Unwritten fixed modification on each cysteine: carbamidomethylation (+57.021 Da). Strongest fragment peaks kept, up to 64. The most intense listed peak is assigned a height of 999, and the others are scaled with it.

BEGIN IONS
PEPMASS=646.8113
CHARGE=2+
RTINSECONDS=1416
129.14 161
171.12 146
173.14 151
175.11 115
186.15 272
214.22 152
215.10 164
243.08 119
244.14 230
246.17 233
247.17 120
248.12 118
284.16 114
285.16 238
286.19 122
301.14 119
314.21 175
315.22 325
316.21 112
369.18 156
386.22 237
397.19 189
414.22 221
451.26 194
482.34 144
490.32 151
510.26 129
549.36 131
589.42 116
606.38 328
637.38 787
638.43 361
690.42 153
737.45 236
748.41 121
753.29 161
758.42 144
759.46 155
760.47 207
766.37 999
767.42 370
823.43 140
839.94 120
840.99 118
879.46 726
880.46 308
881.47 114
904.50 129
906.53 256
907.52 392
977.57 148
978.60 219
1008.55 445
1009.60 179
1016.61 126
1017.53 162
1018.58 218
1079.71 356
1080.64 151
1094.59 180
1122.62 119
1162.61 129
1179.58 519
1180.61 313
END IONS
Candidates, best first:
1. IGNELEGEFER: confident
PTMs: none
Formula: C55H85N15O21
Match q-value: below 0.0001
Precursor neutral mass: 1291.608 Da
Assigned peaks:
171.12 b2
175.11 y1
285.16 b3
386.22 a4
397.19 b4-NH3
414.22 b4
451.26 y3
510.26 b5-NH3
637.38 y5
638.43 y5 M+1
748.41 y6-H2O
766.37 y6
767.42 y6 M+1
879.46 y7
880.46 y7 M+1
1008.55 y8
1009.60 y8 M+1
1122.62 y9
1179.58 y10
1180.61 y10 M+1

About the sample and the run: This sample is of Nitrosopumilus maritimus SCM1 origin. Sample conditions: strain: SCM1; material: whole cells; medium: trace metal clean medium with 1 mM ammonia. The proteins had been digested by trypsin. For these measurements the instrument was Orbitrap Fusion. Fragment tolerance: 0.5 m/z.